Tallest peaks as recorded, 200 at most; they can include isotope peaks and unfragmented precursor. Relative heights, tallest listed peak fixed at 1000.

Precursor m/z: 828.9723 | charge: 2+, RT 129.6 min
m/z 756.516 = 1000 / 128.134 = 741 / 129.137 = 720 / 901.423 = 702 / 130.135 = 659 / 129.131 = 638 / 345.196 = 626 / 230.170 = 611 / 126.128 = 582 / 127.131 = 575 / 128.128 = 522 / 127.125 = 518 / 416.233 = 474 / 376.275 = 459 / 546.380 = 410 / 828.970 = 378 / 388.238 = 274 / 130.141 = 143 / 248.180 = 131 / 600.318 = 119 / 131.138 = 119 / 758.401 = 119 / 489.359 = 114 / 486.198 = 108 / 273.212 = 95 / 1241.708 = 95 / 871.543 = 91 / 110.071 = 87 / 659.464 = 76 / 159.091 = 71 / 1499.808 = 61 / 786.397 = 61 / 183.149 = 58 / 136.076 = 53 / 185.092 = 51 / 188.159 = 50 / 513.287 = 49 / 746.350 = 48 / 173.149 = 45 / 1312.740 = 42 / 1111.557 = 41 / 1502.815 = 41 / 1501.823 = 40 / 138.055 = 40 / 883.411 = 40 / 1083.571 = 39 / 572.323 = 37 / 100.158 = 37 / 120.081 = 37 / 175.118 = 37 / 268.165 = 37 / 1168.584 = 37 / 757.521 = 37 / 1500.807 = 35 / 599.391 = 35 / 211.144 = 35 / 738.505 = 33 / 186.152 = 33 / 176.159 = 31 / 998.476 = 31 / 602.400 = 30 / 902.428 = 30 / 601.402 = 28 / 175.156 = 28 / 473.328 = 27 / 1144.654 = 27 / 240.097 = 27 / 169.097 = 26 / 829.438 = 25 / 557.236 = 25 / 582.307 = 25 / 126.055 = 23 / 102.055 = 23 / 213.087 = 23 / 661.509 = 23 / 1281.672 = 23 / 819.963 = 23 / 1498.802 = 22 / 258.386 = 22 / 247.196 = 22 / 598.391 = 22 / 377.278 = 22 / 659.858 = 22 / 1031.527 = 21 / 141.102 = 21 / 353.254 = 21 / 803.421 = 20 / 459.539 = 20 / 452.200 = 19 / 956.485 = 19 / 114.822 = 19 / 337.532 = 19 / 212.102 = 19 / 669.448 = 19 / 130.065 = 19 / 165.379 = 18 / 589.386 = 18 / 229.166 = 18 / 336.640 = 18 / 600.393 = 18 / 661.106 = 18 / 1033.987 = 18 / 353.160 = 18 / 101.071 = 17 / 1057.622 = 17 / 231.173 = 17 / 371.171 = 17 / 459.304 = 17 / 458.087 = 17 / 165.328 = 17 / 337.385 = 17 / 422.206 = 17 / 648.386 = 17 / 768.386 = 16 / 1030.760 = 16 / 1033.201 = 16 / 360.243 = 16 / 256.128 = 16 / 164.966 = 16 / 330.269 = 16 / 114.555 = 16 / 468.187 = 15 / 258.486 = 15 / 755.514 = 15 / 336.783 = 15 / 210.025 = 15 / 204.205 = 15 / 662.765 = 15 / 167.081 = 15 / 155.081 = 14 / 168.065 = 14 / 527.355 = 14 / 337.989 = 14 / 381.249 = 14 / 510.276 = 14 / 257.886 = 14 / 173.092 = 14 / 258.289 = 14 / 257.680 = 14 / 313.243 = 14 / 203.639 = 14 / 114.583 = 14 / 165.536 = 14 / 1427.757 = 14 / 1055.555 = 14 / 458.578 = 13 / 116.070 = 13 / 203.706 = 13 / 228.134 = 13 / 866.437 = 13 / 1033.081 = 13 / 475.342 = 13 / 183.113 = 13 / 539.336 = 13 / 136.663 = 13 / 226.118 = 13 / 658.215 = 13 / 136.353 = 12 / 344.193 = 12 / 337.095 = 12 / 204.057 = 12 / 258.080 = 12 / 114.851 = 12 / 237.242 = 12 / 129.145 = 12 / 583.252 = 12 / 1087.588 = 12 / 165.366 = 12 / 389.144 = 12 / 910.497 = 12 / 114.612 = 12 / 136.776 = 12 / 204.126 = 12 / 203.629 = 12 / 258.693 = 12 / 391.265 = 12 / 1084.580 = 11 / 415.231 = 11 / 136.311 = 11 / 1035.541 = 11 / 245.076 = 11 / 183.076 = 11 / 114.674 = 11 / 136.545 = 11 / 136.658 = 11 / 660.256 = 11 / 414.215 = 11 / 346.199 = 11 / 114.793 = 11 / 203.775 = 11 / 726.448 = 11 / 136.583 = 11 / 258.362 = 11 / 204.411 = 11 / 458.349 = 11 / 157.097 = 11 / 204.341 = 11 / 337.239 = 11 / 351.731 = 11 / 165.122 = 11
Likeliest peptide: [TMT6plex]-DAPSWDPIGLK[TMT6plex] (prob. 99%)
Theoretical neutral mass: 1655.9289 Da
Mass error: +0.7 ppm
Share of listed intensity explained: 81%
Backbone bonds with an ion: 10 of 10
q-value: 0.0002
From protein: Laminin subunit alpha-4 (Lama4, P97927)
Protein positions: 1428-1438
Species: Mus musculus
Residues whose order the peaks leave open: none
Annotated peaks: 126.128 (reporter), 127.125 (reporter), 127.131 (reporter), 128.128 (reporter), 128.134 (reporter), 129.131 (reporter), 129.137 (reporter), 129.145 (reporter), 130.135 (reporter), 130.141 (reporter), 131.138 (reporter), 141.102 (internal AP-CO), 157.097 (internal PS-CO), 159.091 (imm W), 167.081 (internal PS-H2O), 169.097 (internal AP), 183.149 (internal PI-CO), 185.092 (internal PS), 211.144 (internal PI), 213.087 (internal DP), 230.170 (intact tag), 231.173 (intact tag isotope), 256.128 (internal APS), 268.165 (internal PIG), 345.196 (b1), 346.199 (b1 isotope), 353.160 (internal PSW-H2O), 371.171 (internal PSW), 376.275 (y1), 377.278 (y1 isotope), 381.249 (internal PIGL), 388.238 (a2), 389.144 (internal SWD), 416.233 (b2), 486.198 (internal PSWD), 489.359 (y2), 513.287 (b3), 546.380 (y3), 572.323 (a4), 582.307 (b4-H2O), 583.252 (internal PSWDP), 600.318 (b4), 659.464 (y4), 756.516 (y5), 757.521 (y5 isotope), 758.401 (a5), 768.386 (b5-H2O), 786.397 (b5), 819.963 (precursor-H2O 2+), 828.970 (precursor 2+), 871.543 (y6), 883.411 (b6-H2O), 901.423 (b6), 902.428 (b6 isotope), 998.476 (b7), 1057.622 (y7), 1083.571 (a8), 1084.580 (a8 isotope), 1111.557 (b8), 1144.654 (y8), 1168.584 (b9), 1241.708 (y9), 1281.672 (b10), 1312.740 (y10)

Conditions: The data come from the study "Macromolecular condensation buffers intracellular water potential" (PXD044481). The sample comes from Mus musculus. Conditions of this sample: material: primary lung fibroblasts; tmt channels: control, hypoosmotic, hyperosmotic, low temperature, high temperature (duplicates) mixed in one run. Proteolysis was carried out with trypsin. Fragmentation by HCD; spectra measured on Q Exactive.